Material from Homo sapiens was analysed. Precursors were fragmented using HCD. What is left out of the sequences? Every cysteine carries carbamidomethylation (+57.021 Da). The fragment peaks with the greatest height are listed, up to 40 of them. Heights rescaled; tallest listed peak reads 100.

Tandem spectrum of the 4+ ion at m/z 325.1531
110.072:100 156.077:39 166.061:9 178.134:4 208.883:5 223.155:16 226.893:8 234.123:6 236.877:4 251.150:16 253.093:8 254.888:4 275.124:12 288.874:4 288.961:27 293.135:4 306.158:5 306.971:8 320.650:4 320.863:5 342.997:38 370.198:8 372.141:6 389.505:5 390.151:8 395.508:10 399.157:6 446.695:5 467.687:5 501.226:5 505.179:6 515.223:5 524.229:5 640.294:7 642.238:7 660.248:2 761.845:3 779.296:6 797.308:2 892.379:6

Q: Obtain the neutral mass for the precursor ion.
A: 1296.583 Da; that is (m/z − 1.00728) times 4.

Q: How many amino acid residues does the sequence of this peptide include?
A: Length: 10 residues.

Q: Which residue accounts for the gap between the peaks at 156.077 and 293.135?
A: The residue matching the gap of 137.058 is histidine (H), residue mass 137.059.

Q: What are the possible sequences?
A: IHIHHDHDHH - near certain

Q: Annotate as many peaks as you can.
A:
y(1)	156.077
y(2)	293.135
y(5)	660.248
y(6)	797.308
y(6)(2+)	399.157
y(7)(2+)	467.687
y(8)(2+)	524.229
y(9)(3+)	395.508
b(2)	251.150
y(2)-H2O	275.124
y(3)-H2O	390.151
y(5)-H2O	642.238
y(6)-H2O	779.296
y(8)-H2O(2+)	515.223
a(2)	223.155
precursor-H2O(4+)	320.650
int(HD)	253.093
int(HDHD)	505.179
imm. H	110.072

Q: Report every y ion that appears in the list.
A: y1, y2, y5, y6, y7, y8 and y9.

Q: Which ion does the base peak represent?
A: m/z 110.072 is imm. H: the immonium ion of histidine.